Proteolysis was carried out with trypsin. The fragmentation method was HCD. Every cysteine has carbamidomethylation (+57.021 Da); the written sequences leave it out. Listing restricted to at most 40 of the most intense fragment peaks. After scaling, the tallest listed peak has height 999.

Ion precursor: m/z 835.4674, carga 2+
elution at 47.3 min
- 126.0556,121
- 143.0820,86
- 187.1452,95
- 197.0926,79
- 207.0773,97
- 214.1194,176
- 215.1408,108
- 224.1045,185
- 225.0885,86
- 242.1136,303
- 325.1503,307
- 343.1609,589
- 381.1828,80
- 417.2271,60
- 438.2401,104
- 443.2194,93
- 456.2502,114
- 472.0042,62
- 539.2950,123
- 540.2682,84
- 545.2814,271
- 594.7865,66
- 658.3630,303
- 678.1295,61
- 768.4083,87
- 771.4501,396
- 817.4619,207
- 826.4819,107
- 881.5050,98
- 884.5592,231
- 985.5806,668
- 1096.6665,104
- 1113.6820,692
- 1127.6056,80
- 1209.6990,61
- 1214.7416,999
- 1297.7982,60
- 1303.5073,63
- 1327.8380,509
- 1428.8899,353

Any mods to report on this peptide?
Yes, this peptide carries acetylation on the N-terminus.

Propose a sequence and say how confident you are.
[+42.0106]-QATLTQTLLIQNGAR [almost certain]

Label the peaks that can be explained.
417.2271  y4
545.2814  y5
658.3630  y6
771.4501  y7
985.5806  y9
242.1136  b2
343.1609  b3
456.2502  b4
224.1045  b2-H2O
225.0885  b2-NH3
325.1503  b3-H2O
438.2401  b4-H2O
540.2682  b5-NH3
143.0820  a1
214.1194  a2
187.1452  internal TL-CO
215.1408  internal TL

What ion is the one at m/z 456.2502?
The m/z 456.2502 peak is b4, meaning the first 4 residues (QATL), charge 1+.

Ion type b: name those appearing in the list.
b2, b3 and b4.